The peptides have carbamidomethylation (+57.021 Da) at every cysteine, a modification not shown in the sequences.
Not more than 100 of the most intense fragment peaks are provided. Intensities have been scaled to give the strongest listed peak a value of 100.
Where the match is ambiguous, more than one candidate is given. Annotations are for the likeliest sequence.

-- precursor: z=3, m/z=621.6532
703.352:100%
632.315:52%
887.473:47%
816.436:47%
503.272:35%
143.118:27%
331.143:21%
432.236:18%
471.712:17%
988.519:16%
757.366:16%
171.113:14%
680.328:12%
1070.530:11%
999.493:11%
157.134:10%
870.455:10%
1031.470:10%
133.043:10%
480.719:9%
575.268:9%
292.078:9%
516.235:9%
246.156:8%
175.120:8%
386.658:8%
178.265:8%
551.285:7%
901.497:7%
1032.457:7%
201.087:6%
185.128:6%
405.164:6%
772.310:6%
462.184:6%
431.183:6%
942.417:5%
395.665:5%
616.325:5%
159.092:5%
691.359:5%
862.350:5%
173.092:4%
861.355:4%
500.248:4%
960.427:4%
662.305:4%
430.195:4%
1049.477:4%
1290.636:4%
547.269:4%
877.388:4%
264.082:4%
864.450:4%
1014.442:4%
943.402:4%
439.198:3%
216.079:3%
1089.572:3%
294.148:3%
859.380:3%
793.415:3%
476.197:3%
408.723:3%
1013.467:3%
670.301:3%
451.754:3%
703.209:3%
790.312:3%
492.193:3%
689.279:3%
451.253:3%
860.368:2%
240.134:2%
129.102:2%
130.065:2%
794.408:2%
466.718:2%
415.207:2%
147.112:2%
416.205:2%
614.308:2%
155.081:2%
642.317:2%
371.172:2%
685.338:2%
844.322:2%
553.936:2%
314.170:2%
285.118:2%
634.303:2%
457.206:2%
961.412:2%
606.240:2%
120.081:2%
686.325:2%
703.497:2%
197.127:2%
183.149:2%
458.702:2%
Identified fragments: y(1) +K (147.11), y(2) +M[+15.9949] (294.15), y(5) +ASV (551.29), y(6) +E (680.33), y(7) +I (793.42), y(8) +A (864.45), b(6) (757.37), b(7) +I (870.46), b(8) +E (999.49), b(8)^2 (500.25), b(9) +A (1070.53), y(1)-H2O (129.10), y(6)-CH4SO (616.33), b(2)-H2O (240.13)
Top hit: [+43.0058]-TIRPMDIEAIEASVM[+15.9949]K (35%)

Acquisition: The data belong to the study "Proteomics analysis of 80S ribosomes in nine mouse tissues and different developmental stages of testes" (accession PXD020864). The sample originates from Mus musculus. 80S monosomes isolated; proteins extracted in urea buffer, trypsin digested, desalted on tC18 Sep-Pak; nanoLC (Easy-nLC 1200, PepMap C18 trap and 25 cm analytical column) coupled to Orbitrap Fusion Lumos. Recorded for this sample: material: kidney; time: adult; extract: 80S ribosome (monosome) proteins. Protein digestion was performed with trypsin. Fragment spectra were generated by HCD and measured on Orbitrap Fusion Lumos.